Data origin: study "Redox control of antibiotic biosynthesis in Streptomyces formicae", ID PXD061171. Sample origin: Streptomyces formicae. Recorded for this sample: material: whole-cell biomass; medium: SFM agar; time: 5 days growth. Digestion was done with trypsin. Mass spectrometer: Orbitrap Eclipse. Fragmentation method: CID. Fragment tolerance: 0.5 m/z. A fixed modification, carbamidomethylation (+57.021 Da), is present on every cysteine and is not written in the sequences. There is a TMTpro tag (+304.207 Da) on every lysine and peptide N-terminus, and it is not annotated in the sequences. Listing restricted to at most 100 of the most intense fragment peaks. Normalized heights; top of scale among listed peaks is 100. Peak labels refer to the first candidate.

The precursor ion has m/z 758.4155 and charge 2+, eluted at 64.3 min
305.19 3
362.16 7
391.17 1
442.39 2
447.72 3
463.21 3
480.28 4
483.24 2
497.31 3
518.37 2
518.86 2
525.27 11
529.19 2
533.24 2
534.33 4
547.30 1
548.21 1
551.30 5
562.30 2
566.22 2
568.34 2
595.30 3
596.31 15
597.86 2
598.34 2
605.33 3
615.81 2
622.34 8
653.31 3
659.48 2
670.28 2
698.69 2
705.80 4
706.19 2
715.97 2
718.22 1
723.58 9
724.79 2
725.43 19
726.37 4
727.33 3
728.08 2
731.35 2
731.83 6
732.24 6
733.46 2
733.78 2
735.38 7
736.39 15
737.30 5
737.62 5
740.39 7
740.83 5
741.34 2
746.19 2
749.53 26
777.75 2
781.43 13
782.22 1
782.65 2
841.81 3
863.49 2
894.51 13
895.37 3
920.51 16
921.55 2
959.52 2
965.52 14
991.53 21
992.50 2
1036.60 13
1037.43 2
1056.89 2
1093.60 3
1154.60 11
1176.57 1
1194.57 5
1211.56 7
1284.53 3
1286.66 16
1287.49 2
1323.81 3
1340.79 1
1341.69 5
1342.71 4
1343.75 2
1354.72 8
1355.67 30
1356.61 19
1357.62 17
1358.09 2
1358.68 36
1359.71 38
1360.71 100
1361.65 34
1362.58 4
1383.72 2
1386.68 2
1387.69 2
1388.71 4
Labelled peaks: [(749.53, "prec-H2O++"), (991.53, "y10+"), (920.51, "y9+"), (596.31, "b3+"), (965.52, "b7+"), (894.51, "b6+"), (781.43, "b5+"), (1036.60, "b8+"), (525.27, "b2+"), (1154.60, "y11+"), (622.34, "y6+"), (362.16, "b1+"), (735.38, "y7+"), (1341.69, "b11+"), (551.30, "y5+"), (1194.57, "b10+"), (1342.71, "b11+ isotope"), (534.33, "y5-NH3+"), (480.28, "y4+"), (1093.60, "b9+"), (497.31, "a2+"), (305.19, "y2-NH3+"), (1323.81, "b11-H2O+"), (653.31, "b4+"), (895.37, "b6+ isotope"), (605.33, "y6-NH3+"), (463.21, "y4-NH3+"), (863.49, "y8+"), (992.50, "y10+ isotope"), (533.24, "y5-H2O+"), (1037.43, "b8+ isotope"), (921.55, "y9+ isotope")]
Likeliest peptide: GYAGQIAAGTFR, 0.99
Mods: only the fixed ones
Molecular formula: C62[13C]7H107N17[15N]2O19
Calculated monoisotopic mass: 1514.8166 Da
Precursor error: -0.1 ppm
Share of listed intensity explained: 33%
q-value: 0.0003
Neutral mass: 1514.816 Da